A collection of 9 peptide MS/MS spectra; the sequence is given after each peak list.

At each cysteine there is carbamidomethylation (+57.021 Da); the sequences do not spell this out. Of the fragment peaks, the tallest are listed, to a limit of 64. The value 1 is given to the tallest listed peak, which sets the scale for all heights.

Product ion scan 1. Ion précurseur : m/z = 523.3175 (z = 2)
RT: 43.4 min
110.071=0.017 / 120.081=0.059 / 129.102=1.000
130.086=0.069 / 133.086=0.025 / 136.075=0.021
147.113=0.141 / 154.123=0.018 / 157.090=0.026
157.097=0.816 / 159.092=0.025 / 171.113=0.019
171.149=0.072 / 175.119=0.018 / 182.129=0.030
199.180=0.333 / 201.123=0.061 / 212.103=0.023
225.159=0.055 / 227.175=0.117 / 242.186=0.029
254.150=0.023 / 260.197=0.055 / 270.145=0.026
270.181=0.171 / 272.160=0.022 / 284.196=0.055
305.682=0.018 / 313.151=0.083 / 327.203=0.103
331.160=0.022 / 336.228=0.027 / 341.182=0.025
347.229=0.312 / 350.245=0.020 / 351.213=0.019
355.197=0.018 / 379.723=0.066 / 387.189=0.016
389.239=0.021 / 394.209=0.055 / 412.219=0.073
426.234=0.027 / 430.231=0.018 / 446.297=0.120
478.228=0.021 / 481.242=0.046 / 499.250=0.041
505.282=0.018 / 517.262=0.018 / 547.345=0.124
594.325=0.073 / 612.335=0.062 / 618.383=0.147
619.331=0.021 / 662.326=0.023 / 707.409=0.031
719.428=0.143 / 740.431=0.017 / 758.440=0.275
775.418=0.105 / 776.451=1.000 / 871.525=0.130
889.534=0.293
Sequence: [+43.0058]-LIGTATVSLK
Assignment confidence: highly likely, 85%
Close rivals: anything else (less likely, 15%)
PTMs: carbamylation on the N-terminus
Formula: C46H84N12O15
Monoisotopic mass: 1044.6179 Da
Error: +2.4 ppm
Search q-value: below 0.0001
Measured neutral mass: 1044.620 Da
Residues the ladder does not order: none
Fragment annotation: 129.102 a1, 130.086 y1-NH3, 147.113 y1, 157.097 b1, 171.113 internal-IG, 201.123 internal-TV, 242.186 a2, 254.150 internal-IGT-H2O, 260.197 y2, 270.181 b2, 272.160 internal-IGT, 327.203 b3, 331.160 internal-GTAT, 347.229 y3, 351.213 y7-H2O²⁺, 379.723 y8-H2O²⁺, 446.297 y4, 547.345 y5, 618.383 y6, 719.428 y7, 758.440 y8-H2O, 776.451 y8, 871.525 y9-H2O, 889.534 y9

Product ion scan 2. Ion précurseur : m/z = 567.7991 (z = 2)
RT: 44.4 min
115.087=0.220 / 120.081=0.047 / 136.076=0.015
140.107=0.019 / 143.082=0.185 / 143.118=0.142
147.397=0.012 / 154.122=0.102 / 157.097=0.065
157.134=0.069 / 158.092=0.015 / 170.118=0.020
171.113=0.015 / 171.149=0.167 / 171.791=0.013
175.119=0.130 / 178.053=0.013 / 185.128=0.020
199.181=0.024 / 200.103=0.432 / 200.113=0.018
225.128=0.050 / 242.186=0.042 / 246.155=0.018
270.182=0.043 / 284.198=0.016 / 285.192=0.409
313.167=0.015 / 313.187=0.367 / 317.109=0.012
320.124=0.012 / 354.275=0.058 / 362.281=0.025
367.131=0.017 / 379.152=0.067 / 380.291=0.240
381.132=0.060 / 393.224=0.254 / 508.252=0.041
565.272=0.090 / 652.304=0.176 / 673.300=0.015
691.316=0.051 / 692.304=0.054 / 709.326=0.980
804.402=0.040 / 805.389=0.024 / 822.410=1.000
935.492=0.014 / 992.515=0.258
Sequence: [+43.0058]-VGILGSGDFAR
Assignment confidence: highly likely, 90%
Close rivals: none found
PTMs: carbamylation on the N-terminus
Formula: C49H79N15O16
Monoisotopic mass: 1133.5829 Da
Error: +0.6 ppm
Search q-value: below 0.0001
Measured neutral mass: 1133.584 Da
Residues the ladder does not order: none
Fragment annotation: 115.087 a1, 120.081 Imm-F, 143.082 b1, 143.118 internal-GI-CO, 158.092 y1-NH3, 171.113 internal-GI, 175.119 y1, 200.103 b2, 246.155 y2, 284.198 internal-GIL, 285.192 a3, 313.187 b3, 317.109 internal-GSGD, 320.124 internal-GDF, 393.224 y3, 508.252 y4, 565.272 y5, 652.304 y6, 691.316 y7-H2O, 692.304 y7-NH3, 709.326 y7, 804.402 y8-H2O, 805.389 y8-NH3, 822.410 y8, 935.492 y9, 992.515 y10

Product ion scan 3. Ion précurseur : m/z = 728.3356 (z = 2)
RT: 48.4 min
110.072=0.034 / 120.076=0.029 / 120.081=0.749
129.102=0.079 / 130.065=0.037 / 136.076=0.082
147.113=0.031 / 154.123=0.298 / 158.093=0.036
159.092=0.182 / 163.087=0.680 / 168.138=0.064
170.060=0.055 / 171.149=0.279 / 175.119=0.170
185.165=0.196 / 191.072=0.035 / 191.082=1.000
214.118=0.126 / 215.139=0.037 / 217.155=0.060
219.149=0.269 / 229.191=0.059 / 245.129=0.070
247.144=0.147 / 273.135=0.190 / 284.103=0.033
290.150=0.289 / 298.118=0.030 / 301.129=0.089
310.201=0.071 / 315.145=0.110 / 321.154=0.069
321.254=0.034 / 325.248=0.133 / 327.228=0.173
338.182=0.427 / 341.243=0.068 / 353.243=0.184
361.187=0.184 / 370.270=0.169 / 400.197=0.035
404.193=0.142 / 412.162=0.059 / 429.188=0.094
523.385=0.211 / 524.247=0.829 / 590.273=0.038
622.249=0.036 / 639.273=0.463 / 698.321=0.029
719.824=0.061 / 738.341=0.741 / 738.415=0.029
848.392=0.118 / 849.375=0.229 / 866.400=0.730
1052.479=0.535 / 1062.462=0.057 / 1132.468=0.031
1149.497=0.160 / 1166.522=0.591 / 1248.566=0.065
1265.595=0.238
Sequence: [+43.0058]-FVNWQVDGEYR
Assignment confidence: highly likely, 90%
Close rivals: none found
PTMs: carbamylation on the N-terminus
Formula: C66H90N18O20
Monoisotopic mass: 1454.6579 Da
Error: -0.8 ppm
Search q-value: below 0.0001
Measured neutral mass: 1454.657 Da
Residues the ladder does not order: G8-E9
Fragment annotation: 120.081 Imm-F, 136.076 Imm-Y, 158.093 y1-NH3, 159.092 Imm-W, 163.087 a1, 175.119 y1, 191.082 b1, 214.118 internal-VN, 273.135 internal-NW-CO, 290.150 b2, 301.129 internal-NW, 315.145 internal-WQ, 321.154 y2-NH3, 338.182 y2, 400.197 internal-VNW, 404.193 b3, 429.188 internal-NWQ, 524.247 y4, 590.273 b4, 622.249 y5-NH3, 639.273 y5, 719.824 p-NH3²⁺, 738.341 y6, 848.392 y7-H2O, 849.375 y7-NH3, 866.400 y7, 1052.479 y8, 1149.497 y9-NH3, 1166.522 y9, 1248.566 y10-NH3, 1265.595 y10

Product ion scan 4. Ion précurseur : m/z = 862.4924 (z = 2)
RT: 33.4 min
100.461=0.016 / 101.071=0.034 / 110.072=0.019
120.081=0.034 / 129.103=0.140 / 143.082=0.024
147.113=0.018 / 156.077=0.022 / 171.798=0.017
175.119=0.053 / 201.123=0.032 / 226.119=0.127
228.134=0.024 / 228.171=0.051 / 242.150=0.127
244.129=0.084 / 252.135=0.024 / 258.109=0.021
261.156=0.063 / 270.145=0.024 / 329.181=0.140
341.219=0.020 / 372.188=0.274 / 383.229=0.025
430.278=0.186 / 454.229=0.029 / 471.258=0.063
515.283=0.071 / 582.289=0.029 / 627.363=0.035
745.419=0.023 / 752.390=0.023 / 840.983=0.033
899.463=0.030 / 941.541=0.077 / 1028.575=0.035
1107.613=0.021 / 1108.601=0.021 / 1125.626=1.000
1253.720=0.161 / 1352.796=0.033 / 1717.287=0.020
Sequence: [+43.0058]-SLQVKPSPVLSDGVVR
Assignment confidence: highly likely, 85%
Close rivals: anything else (less likely, 15%)
PTMs: carbamylation on the N-terminus
Formula: C75H130N22O24
Monoisotopic mass: 1722.9628 Da
Error: +4.3 ppm
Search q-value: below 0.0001
Measured neutral mass: 1722.970 Da
Residues the ladder does not order: S1-L2, P8-V9, L10-D12, G13-V15
Fragment annotation: 101.071 Imm-Q, 175.119 y1, 201.123 internal-LS, 226.119 b2-H2O, 228.134 internal-QV, 228.171 internal-VK, 242.150 internal-LQ, 244.129 b2, 341.219 internal-LQV, 372.188 b3, 430.278 y4, 454.229 b4-NH3, 471.258 b4, 627.363 y12²⁺, 745.419 y7, 941.541 y9, 1028.575 y10, 1107.613 y11-H2O, 1108.601 y11-NH3, 1125.626 y11, 1253.720 y12, 1352.796 y13

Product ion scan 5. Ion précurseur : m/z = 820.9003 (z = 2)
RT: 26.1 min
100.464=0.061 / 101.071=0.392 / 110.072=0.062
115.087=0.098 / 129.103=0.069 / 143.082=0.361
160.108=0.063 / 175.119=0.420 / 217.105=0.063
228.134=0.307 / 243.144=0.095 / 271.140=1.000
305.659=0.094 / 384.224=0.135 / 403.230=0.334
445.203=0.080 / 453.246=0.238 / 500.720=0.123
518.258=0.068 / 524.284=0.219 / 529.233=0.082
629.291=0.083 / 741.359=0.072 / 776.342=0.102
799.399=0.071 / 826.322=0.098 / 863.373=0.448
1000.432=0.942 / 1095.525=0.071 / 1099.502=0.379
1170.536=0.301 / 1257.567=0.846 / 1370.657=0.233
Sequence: [+43.0058]-VQISAVHSEEDIDR
Assignment confidence: highly likely, 90%
Close rivals: none found
PTMs: carbamylation on the N-terminus
Formula: C67H109N21O27
Monoisotopic mass: 1639.7802 Da
Error: +3.6 ppm
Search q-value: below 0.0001
Measured neutral mass: 1639.786 Da
Residues the ladder does not order: I12-D13
Fragment annotation: 101.071 Imm-Q, 110.072 Imm-H, 115.087 a1, 143.082 b1, 175.119 y1, 243.144 a2, 271.140 b2, 384.224 b3, 403.230 y3, 453.246 b4-H2O, 500.720 y8²⁺, 518.258 y4, 524.284 b5-H2O, 629.291 y11²⁺, 776.342 y6, 863.373 y7, 1000.432 y8, 1099.502 y9, 1170.536 y10, 1257.567 y11, 1370.657 y12

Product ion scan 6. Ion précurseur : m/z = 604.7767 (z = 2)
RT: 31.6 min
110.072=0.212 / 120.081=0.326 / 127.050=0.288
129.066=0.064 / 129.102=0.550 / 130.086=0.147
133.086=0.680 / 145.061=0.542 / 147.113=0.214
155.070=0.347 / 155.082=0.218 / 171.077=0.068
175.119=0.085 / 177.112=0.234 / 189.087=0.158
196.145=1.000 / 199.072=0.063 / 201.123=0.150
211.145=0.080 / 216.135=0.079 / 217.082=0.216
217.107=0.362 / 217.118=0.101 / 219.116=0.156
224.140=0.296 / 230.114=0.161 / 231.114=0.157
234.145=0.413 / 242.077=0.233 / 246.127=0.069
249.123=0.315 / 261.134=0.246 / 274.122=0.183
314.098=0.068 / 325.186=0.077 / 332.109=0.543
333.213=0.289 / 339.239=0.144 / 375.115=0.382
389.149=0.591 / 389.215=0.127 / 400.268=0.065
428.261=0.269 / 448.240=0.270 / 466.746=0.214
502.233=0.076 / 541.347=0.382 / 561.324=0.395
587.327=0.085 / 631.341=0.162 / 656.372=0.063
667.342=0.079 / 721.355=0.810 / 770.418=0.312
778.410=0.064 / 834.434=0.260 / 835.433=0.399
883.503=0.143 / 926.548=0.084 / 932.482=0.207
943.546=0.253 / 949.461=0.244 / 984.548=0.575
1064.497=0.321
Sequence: [+43.0058]-TDDLCLDVSK
Assignment confidence: highly likely, 90%
Close rivals: none found
PTMs: carbamylation on the N-terminus
Formula: C48H81N13O21S
Monoisotopic mass: 1207.5391 Da
Error: -0.2 ppm
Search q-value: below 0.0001
Measured neutral mass: 1207.539 Da
Residues the ladder does not order: none
Fragment annotation: 129.102 y1-H2O, 130.086 y1-NH3, 145.061 b1, 147.113 y1, 216.135 y2-H2O, 217.118 y2-NH3, 234.145 y2, 242.077 b2-H2O, 333.213 y3, 375.115 b3, 389.149 internal-DLC, 448.240 y4, 502.233 internal-DLCL, 561.324 y5, 721.355 y6, 834.434 y7, 949.461 y8, 1064.497 y9

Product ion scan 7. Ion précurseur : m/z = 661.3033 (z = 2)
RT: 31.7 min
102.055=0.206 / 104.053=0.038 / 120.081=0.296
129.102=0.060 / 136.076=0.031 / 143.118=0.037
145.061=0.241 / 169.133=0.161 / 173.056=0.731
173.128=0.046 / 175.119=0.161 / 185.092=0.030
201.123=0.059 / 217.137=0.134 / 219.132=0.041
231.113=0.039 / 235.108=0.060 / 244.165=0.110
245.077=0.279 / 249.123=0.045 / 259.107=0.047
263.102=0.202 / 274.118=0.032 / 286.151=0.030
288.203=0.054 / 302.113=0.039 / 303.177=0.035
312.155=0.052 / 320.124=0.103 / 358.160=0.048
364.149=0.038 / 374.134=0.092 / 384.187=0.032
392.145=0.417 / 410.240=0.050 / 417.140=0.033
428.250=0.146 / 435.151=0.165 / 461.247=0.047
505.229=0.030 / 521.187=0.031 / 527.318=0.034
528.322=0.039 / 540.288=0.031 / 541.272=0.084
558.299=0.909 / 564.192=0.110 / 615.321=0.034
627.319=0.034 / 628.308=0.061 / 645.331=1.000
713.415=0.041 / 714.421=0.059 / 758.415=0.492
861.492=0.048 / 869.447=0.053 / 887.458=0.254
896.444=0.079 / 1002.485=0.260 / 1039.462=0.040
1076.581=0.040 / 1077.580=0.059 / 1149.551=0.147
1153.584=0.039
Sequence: [+43.0058]-EFDELSPSAQR
Assignment confidence: highly likely, 90%
Close rivals: none found
PTMs: carbamylation on the N-terminus
Formula: C55H84N16O22
Monoisotopic mass: 1320.5946 Da
Error: -1.9 ppm
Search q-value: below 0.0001
Measured neutral mass: 1320.592 Da
Residues the ladder does not order: S8-A9
Fragment annotation: 102.055 Imm-E, 120.081 Imm-F, 145.061 a1, 173.056 b1, 173.128 internal-LS-CO, 175.119 y1, 185.092 internal-SP, 201.123 internal-LS, 235.108 internal-FD-CO, 245.077 internal-DE, 263.102 internal-FD, 286.151 y2-NH3, 302.113 b2-H2O, 303.177 y2, 320.124 b2, 358.160 internal-DEL, 374.134 internal-FDE-H2O, 384.187 internal-PSAQ, 392.145 internal-FDE, 417.140 b3-H2O, 435.151 b3, 461.247 y4, 505.229 internal-FDEL, 540.288 y5-H2O, 541.272 y5-NH3, 558.299 y5, 564.192 b4, 627.319 y6-H2O, 628.308 y6-NH3, 645.331 y6, 758.415 y7, 869.447 y8-H2O, 887.458 y8, 1002.485 y9, 1149.551 y10

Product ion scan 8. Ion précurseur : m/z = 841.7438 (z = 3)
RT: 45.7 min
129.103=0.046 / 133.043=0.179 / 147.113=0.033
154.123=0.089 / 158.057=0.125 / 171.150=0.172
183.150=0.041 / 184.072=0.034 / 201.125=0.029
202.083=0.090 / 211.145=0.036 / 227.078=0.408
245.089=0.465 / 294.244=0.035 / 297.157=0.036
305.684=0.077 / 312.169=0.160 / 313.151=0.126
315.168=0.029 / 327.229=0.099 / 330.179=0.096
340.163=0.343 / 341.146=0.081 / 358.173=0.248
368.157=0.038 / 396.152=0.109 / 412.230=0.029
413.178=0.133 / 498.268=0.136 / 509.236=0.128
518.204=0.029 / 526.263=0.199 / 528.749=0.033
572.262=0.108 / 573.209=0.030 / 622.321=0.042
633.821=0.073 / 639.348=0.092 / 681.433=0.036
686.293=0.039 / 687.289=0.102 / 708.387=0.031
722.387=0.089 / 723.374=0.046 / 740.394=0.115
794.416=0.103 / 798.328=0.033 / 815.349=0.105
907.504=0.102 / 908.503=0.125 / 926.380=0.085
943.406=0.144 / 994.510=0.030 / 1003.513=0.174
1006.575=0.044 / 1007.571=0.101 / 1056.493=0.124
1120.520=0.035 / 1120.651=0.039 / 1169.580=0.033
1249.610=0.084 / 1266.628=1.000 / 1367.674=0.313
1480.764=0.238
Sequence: [+43.0058]-NSLCPSGGNILTPLLQQDCHQK
Assignment confidence: highly likely, 90%
Close rivals: none found
PTMs: carbamylation on the N-terminus
Formula: C104H171N33O36S2
Monoisotopic mass: 2522.2006 Da
Error: +3.6 ppm
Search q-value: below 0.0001
Measured neutral mass: 2522.210 Da
Residues the ladder does not order: P5-I10, H20-Q21
Fragment annotation: 129.103 y1-H2O, 133.043 Imm-C(cam), 147.113 y1, 158.057 b1, 183.150 internal-PL-CO, 184.072 internal-SGG-H2O, 201.125 internal-SL, 202.083 internal-SGG, 211.145 internal-PL, 227.078 b2-H2O, 245.089 b2, 330.179 a3, 340.163 b3-H2O, 341.146 b3-NH3, 358.173 b3, 412.230 y3, 413.178 internal-PSGGN, 518.204 b4, 526.263 internal-PSGGNI, 528.749 y8²⁺, 572.262 y4, 633.821 y10²⁺, 687.289 y5, 798.328 b8-H2O, 815.349 y6, 926.380 y7-NH3, 943.406 y7, 994.510 y18-H2O²⁺, 1003.513 y18²⁺, 1056.493 y8, 1169.580 y9, 1249.610 y10-NH3, 1266.628 y10, 1367.674 y11, 1480.764 y12

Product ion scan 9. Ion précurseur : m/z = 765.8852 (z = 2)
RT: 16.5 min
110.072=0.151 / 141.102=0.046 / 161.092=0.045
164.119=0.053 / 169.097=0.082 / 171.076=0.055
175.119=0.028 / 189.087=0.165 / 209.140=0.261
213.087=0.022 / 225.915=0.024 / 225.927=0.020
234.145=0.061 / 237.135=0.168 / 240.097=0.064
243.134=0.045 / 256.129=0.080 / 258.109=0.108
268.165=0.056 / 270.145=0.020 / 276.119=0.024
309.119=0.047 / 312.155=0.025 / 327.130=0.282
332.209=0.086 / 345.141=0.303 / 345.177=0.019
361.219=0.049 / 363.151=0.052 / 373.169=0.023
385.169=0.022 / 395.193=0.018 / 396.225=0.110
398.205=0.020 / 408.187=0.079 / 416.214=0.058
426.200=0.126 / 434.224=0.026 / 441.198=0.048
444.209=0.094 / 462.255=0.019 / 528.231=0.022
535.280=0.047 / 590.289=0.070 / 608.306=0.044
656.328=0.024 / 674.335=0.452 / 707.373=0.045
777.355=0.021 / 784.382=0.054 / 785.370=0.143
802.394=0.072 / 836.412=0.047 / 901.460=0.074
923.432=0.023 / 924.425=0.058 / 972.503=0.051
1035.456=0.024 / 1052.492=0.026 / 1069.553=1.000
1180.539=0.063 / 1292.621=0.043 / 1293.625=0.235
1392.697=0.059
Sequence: STSSVPAVQPDVESK
Assignment confidence: almost certain, 99%
Close rivals: none found
PTMs: none
Formula: C64H107N17O26
Monoisotopic mass: 1529.7573 Da
Error: -1.0 ppm
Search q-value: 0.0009
Measured neutral mass: 1529.756 Da
Residues the ladder does not order: S1-T2, P10-D11, V12-E13, S14-K15
Fragment annotation: 141.102 internal-PA-CO, 161.092 a2, 169.097 internal-PA, 171.076 b2-H2O, 189.087 b2, 213.087 internal-PD, 234.145 y2, 258.109 b3-H2O, 268.165 internal-VPA, 276.119 b3, 312.155 internal-PDV, 345.141 b4-H2O, 345.177 y3-H2O, 363.151 b4, 396.225 internal-PAVQ, 441.198 internal-PDVE, 444.209 b5-H2O, 462.255 y4, 528.231 internal-PDVES, 535.280 y10²⁺, 608.306 internal-PAVQPD, 656.328 y6-H2O, 674.335 y6, 784.382 y7-H2O, 785.370 y7-NH3, 802.394 y7, 901.460 y8, 972.503 y9, 1052.492 b11-NH3, 1069.553 y10

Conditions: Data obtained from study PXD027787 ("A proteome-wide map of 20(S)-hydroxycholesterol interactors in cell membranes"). Species: Mus musculus. A biotinylated, photoreactive chemoproteomics probe mimicking the osteogenic oxysterol 20(S)-hydroxycholesterol was used to map its protein interactors in membranes of living mouse fibroblasts. Probe pulldowns with competition by 20(S)-hydroxycholesterol and related sterols were quantified by TMT multiplexing or label-free analysis. Experimental condition: strain: NIH3T3; material: cell lysate; extract: biotinylated 20(S)-hydroxycholesterol probe pulldown. The sample was digested using trypsin. Fragmentation used: HCD.